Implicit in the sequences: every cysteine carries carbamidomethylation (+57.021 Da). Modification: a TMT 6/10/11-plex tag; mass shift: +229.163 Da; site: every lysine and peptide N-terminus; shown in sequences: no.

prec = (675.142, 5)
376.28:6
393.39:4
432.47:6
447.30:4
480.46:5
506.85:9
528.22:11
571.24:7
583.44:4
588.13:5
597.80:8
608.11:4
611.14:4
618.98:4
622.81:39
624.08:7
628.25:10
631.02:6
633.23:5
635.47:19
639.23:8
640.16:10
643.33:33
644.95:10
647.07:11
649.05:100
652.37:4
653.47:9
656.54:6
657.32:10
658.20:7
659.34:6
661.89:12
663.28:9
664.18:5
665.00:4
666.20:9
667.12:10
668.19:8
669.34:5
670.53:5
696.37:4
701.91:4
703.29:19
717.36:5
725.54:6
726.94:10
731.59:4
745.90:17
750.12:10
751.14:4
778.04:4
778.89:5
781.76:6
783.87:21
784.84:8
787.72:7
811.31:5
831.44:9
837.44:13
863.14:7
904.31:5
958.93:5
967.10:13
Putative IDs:
#1 EYVELCNGAGRPDLEVAQEAWQNHK - almost certain, 99%
Modified residues: only the fixed ones | Calculated monoisotopic mass: 3370.6770 Da | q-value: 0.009 | From protein: Ubiquitin carboxyl-terminal hydrolase 11 (Usp11, Q99K46) | Taxon: Mus musculus | Observed mass: 3370.674 Da | Order not shown by the fragments: E1-C6, G10-E15, V16-A17, Q18-E19, A20-H24
Labelled peaks:
376.28	y1
506.85	y6++
635.47	y8++
703.29	y16+++
726.94	y17+++
745.90	y18+++
783.87	y19+++
967.10	b15++

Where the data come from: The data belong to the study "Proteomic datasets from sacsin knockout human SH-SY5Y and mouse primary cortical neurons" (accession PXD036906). The origin of the sample is Mus musculus. Digestion was done with trypsin. The fragments were produced by CID. MS2 resolution: low (0.5 m/z tolerance).